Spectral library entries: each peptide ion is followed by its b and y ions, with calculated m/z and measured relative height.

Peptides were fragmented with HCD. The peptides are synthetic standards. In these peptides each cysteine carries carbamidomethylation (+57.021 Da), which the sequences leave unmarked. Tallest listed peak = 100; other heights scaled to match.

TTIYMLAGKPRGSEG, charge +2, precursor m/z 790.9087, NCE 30
203.103(19.0%) (b2)
316.187(22.0%) (b3)
479.250(30.0%) (b4)
602.289(53.0%) (y6)
610.291(17.0%) (b5)
633.319(33.0%) (y12 2+)
689.861(23.0%) (y13 2+)
730.384(12.0%) (y7)
787.406(72.0%) (y8)
858.443(100.0%) (y9)
971.527(63.0%) (y10)
1102.567(52.0%) (y11)
1265.631(37.0%) (y12)

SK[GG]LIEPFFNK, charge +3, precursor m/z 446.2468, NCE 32
147.113(15.0%) (y1)
261.156(49.0%) (y2)
326.676(54.0%) (y5 2+)
330.177(32.0%) (b2)
391.198(8.0%) (y6 2+)
408.224(72.0%) (y3)
443.261(97.0%) (b3)
555.293(58.0%) (y4)
556.345(31.0%) (b4)
652.345(100.0%) (y5)
685.388(18.0%) (b5)
781.388(7.0%) (y6)
894.472(2.0%) (y7)

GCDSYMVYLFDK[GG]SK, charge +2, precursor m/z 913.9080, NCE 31
147.113(3.0%) (y1)
218.059(20.0%) (b2)
234.145(7.0%) (y2)
333.086(18.0%) (b3)
420.118(16.0%) (b4)
476.283(28.0%) (y3)
583.182(10.0%) (b5)
591.310(33.0%) (y4)
714.222(8.0%) (b6)
738.378(48.0%) (y5)
813.291(7.0%) (b7)
851.462(44.0%) (y6)
976.354(3.0%) (b8)
1014.525(100.0%) (y7)
1089.438(2.0%) (b9)
1113.594(51.0%) (y8)
1244.634(44.0%) (y9)
1407.698(12.0%) (y10)
1494.730(5.0%) (y11)
1609.757(5.0%) (y12)

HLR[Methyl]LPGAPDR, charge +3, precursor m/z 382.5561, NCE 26
175.119(26.0%) (y1)
194.103(8.0%) (y3 2+)
211.137(8.0%) (b3 2+)
251.150(7.0%) (b2)
267.679(7.0%) (b4 2+)
306.659(12.0%) (y6 2+)
316.206(3.0%) (b5 2+)
344.716(8.0%) (b6 2+)
363.201(1.0%) (y7 2+)
380.235(18.0%) (b7 2+)
387.199(20.0%) (y3)
421.267(2.0%) (b3)
448.259(23.0%) (y8 2+)
458.236(4.0%) (y4)
486.275(22.0%) (b9 2+)
504.801(100.0%) (y9 2+)
515.257(16.0%) (y5)
534.351(4.0%) (b4)
612.310(14.0%) (y6)
688.425(3.0%) (b6)
725.394(3.0%) (y7)
759.462(7.0%) (b7)

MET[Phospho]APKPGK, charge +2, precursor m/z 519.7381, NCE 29
147.113(9.0%) (y1)
204.134(7.0%) (y2)
261.090(68.0%) (b2)
263.671(6.0%) (y5 2+)
301.187(81.0%) (y3)
429.282(8.0%) (y4)
442.104(23.0%) (b3)
454.218(6.0%) (y8 2+)
513.141(5.0%) (b4)
526.335(100.0%) (y5)
597.372(33.0%) (y6)
778.386(14.0%) (y7)
907.428(11.0%) (y8)

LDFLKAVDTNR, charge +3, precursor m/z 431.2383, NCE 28
175.119(3.0%) (y1)
229.118(26.0%) (b2)
289.162(3.0%) (y2)
376.187(8.0%) (b3)
390.210(23.0%) (y3)
402.222(47.0%) (y7 2+)
458.764(20.0%) (y8 2+)
505.237(28.0%) (y4)
532.298(59.0%) (y9 2+)
589.812(100.0%) (y10 2+)
604.305(25.0%) (y5)
675.342(59.0%) (y6)
688.403(3.0%) (b6)
803.437(26.0%) (y7)
916.521(3.0%) (y8)

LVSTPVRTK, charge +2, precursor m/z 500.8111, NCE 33
213.160(23.0%) (b2)
300.192(3.0%) (b3)
300.695(11.0%) (y5 2+)
351.219(3.0%) (y6 2+)
394.735(3.0%) (y7 2+)
404.262(2.0%) (y3)
444.269(3.0%) (y8 2+)
503.330(2.0%) (y4)
600.383(45.0%) (y5)
701.430(11.0%) (y6)
788.462(100.0%) (y7)
887.531(7.0%) (y8)

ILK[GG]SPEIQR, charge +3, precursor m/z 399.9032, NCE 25
175.119(14.0%) (y1)
208.634(5.0%) (y3 2+)
227.175(19.0%) (b2)
235.160(3.0%) (b3 2+)
273.156(4.0%) (y4 2+)
278.676(2.0%) (b4 2+)
303.178(40.0%) (y2)
321.682(36.0%) (y5 2+)
327.203(3.0%) (b5 2+)
365.198(5.0%) (y6 2+)
391.724(2.0%) (b6 2+)
416.262(73.0%) (y3)
469.313(6.0%) (b3)
486.267(38.0%) (y7 2+)
542.809(29.0%) (y8 2+)
545.304(29.0%) (y4)
556.345(9.0%) (b4)
642.357(100.0%) (y5)
729.389(55.0%) (y6)
782.441(8.0%) (b6)

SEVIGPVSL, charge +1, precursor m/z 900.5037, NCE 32
217.082(67.0%) (b2)
219.134(23.0%) (y2)
316.150(100.0%) (b3)
318.202(6.0%) (y3)
415.255(87.0%) (y4)
429.234(9.0%) (b4)
472.277(70.0%) (y5)
486.256(11.0%) (b5)
583.309(7.0%) (b6)
585.361(23.0%) (y6)
682.377(6.0%) (b7)
684.429(3.0%) (y7)
769.409(3.0%) (b8)

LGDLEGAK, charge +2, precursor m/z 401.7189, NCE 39
147.113(48.0%) (y1)
171.113(16.0%) (b2)
218.150(27.0%) (y2)
275.171(100.0%) (y3)
286.140(27.0%) (b3)
404.214(32.0%) (y4)
517.298(32.0%) (y5)
632.325(13.0%) (y6)
689.346(44.0%) (y7)

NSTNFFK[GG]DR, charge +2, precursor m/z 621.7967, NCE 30
175.119(18.0%) (y1)
202.082(20.0%) (b2)
290.146(19.0%) (y2)
303.130(15.0%) (b3)
413.714(6.0%) (y5 2+)
417.173(5.0%) (b4)
470.735(8.0%) (y6 2+)
521.259(13.0%) (y7 2+)
532.284(40.0%) (y3)
564.241(6.0%) (b5)
564.775(18.0%) (y8 2+)
679.352(84.0%) (y4)
826.421(74.0%) (y5)
940.464(100.0%) (y6)
1041.511(40.0%) (y7)

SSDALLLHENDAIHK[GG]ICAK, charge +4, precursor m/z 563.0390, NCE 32
147.113(20.0%) (y1)
175.071(43.0%) (b2)
218.150(13.0%) (y2)
290.098(14.0%) (b3)
361.135(7.0%) (b4)
378.181(23.0%) (y3)
435.734(44.0%) (y6 2+)
491.265(24.0%) (y4)
492.276(5.0%) (y7 2+)
517.256(38.0%) (y12 3+)
527.795(23.0%) (y8 2+)
554.951(18.0%) (y13 3+)
585.308(6.0%) (y9 2+)
587.304(6.0%) (b6)
592.646(30.0%) (y14 3+)
598.283(6.0%) (b11 2+)
630.340(27.0%) (y15 3+)
642.330(11.0%) (y10 2+)
654.019(31.0%) (y16 3+)
692.362(47.0%) (y17 3+)
706.851(37.0%) (y11 2+)
721.372(14.0%) (y18 3+)
733.403(36.0%) (y5)
775.381(100.0%) (y12 2+)
831.923(59.0%) (y13 2+)
870.461(46.0%) (y6)
888.465(34.0%) (y14 2+)
945.007(10.0%) (y15 2+)
1283.652(9.0%) (y10)

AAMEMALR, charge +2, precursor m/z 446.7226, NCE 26
143.081(23.0%) (b2)
175.119(10.0%) (y1)
274.122(6.0%) (b3)
288.203(6.0%) (y2)
359.240(22.0%) (y3)
375.685(25.0%) (y6 2+)
403.165(5.0%) (b4)
411.204(2.0%) (y7 2+)
490.281(76.0%) (y4)
619.323(100.0%) (y5)
750.364(89.0%) (y6)
821.401(13.0%) (y7)

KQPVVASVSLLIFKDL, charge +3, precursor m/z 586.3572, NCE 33
132.102(36.5%) (y1)
247.129(36.5%) (y2)
257.161(10.8%) (b2)
276.679(2.7%) (b5 2+)
312.197(10.8%) (b6 2+)
318.192(4.1%) (y5 2+)
355.713(18.9%) (b7 2+)
374.734(4.1%) (y6 2+)
375.224(85.1%) (y3)
405.248(6.8%) (b8 2+)
448.764(28.4%) (b9 2+)
453.282(21.6%) (b4)
522.292(100.0%) (y4)
552.350(28.4%) (b5)
561.848(5.4%) (b11 2+)
623.388(33.8%) (b6)
635.376(81.1%) (y5)
710.420(48.6%) (b7)
748.460(56.7%) (y6)
809.488(18.9%) (b8)
813.485(10.8%) (b15 2+)
861.544(12.2%) (y7)
896.520(28.4%) (b9)
948.576(20.3%) (y8)
1009.604(27.0%) (b10)
1122.688(12.2%) (b11)
1235.772(2.7%) (b12)